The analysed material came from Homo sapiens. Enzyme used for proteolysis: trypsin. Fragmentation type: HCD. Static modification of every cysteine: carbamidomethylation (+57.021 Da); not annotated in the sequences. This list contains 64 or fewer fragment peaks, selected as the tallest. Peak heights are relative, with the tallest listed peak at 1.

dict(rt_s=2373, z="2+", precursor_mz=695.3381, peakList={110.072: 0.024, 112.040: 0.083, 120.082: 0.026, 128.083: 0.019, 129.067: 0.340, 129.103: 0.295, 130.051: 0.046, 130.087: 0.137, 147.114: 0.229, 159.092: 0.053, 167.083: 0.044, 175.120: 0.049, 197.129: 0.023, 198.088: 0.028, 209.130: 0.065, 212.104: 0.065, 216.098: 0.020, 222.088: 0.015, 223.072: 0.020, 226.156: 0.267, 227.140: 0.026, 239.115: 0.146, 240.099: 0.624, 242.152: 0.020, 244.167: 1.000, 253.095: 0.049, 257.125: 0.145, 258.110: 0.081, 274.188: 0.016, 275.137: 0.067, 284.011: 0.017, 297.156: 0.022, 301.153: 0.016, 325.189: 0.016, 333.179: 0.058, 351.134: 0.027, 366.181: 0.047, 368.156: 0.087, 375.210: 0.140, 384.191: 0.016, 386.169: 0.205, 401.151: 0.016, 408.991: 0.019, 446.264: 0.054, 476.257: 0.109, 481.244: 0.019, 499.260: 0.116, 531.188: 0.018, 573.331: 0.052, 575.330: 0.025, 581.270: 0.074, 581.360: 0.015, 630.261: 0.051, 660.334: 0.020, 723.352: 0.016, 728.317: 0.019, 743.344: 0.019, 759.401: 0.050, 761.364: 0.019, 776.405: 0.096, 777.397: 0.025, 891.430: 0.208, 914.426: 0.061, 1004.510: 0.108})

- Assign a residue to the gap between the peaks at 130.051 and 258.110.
  The interval measures 128.059 and matches glutamine (Q), residue mass 128.059.

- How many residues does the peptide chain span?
  It has 12 residues.

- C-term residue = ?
  K, lysine.

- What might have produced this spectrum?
    (ac)-SQQLDSNVTMPK: near certain

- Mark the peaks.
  [(129.103, "y_1-H2O"), (130.051, "b_1"), (130.087, "y_1-NH3"), (147.114, "y_1"), (226.156, "y_2-H2O"), (227.140, "y_2-NH3"), (240.099, "b_2-H2O"), (242.152, "internal QL"), (244.167, "y_2"), (257.125, "internal QQ"), (258.110, "b_2"), (301.153, "internal SNV"), (368.156, "b_3-H2O"), (375.210, "y_3"), (386.169, "b_3"), (476.257, "y_4"), (481.244, "b_4-H2O"), (499.260, "b_4"), (575.330, "y_5"), (776.405, "y_7"), (891.430, "y_8"), (914.426, "b_8"), (1004.510, "y_9")]

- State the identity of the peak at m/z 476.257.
  For m/z 476.257, the assignment is y_4: the last 4 residues (TMPK), charge 1+.

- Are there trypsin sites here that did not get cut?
  No missed cleavages.

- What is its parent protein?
  Gem-associated protein 2 (GEMIN2, O14893), residues 126 to 137.

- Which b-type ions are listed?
  b1, b2, b3, b4 and b8.